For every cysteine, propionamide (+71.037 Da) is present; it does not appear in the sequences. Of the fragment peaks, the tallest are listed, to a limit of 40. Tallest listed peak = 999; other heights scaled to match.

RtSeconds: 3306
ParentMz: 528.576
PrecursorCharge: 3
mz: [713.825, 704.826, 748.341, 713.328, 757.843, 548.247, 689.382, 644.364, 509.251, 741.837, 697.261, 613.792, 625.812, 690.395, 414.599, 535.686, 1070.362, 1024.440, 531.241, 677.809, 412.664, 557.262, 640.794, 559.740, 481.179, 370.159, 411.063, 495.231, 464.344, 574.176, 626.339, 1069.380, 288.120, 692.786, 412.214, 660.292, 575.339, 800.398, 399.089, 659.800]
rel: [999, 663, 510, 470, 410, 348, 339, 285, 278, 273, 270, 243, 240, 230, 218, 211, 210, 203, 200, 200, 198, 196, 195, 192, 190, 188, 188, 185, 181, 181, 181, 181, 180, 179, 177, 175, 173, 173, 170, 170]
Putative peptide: ASAELALGENSEVLK + an iron(III) ion in place of three protons (+52.911 Da) (site open) [low]
Measured neutral mass: 1582.706 Da
Fragment annotation: internal-SAE = 288.120; y5 = 575.339; y12²⁺ = 677.809; y6 = 689.382; y13-NH3²⁺ = 704.826; y13²⁺ = 713.328; y14-NH3²⁺ = 748.341

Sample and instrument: Sample: Homo sapiens. Pathological Tau was isolated from post-mortem brains of people with different tauopathies (Alzheimer disease, familial AD, chronic traumatic encephalopathy, corticobasal degeneration, Pick's disease, progressive supranuclear palsy, dementia with Lewy bodies) and healthy controls to map disease-specific post-translational modifications. This subset holds data-dependent acquisition runs of sarkosyl-insoluble Tau fractions from Alzheimer disease and chronic traumatic encephalopathy cases. Conditions of this sample: material: cerebral cortex; clinical group: Alzheimer disease; extract: sarkosyl-insoluble fraction. The peptides come from proteins digested with trypsin. What were the spectra measured on? timsTOF Pro.